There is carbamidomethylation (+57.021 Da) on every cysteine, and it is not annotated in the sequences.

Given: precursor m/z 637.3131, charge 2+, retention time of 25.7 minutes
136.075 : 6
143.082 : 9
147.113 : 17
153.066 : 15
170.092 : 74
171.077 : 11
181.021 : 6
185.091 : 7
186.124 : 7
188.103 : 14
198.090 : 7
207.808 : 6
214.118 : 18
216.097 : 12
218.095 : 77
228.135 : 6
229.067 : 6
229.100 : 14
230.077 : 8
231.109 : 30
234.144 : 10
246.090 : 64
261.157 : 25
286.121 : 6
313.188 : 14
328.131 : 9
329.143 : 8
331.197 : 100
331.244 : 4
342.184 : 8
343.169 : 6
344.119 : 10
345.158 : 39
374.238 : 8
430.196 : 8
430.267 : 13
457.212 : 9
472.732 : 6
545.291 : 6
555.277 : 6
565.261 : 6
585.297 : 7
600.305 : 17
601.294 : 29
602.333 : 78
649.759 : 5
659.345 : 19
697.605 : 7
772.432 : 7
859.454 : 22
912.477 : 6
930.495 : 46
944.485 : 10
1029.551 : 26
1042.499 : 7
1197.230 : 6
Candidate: NTNDNIPMINK (near certain)
Modified residues: none
Formula: C52H88N16O19S
Error: -1.2 ppm
Intensity explained: 18%
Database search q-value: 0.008
Order not shown by the fragments: N1-T2, D4-I6, P7-M8
What each peak is: y(1) at 147.113; y(2) at 261.157; y(3) at 374.238; y(5) at 602.333; y(8) at 944.485; b(2) at 216.097; y(5)-NH3 at 585.297; b(2)-H2O at 198.090; a(2) at 188.103
Another precursor seems to contribute: NMVASINDVPSK (2+, m/z 637.82): y(2) at 234.144; b(2) at 246.090; y(3) at 331.197; b(3) at 345.158; y(4) at 430.267; y(5) at 545.291; y(8) at 859.454; y(10) at 1029.551

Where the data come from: Sample conditions: organism: Plasmodium falciparum. The protease here was trypsin. Fragmentation used: HCD.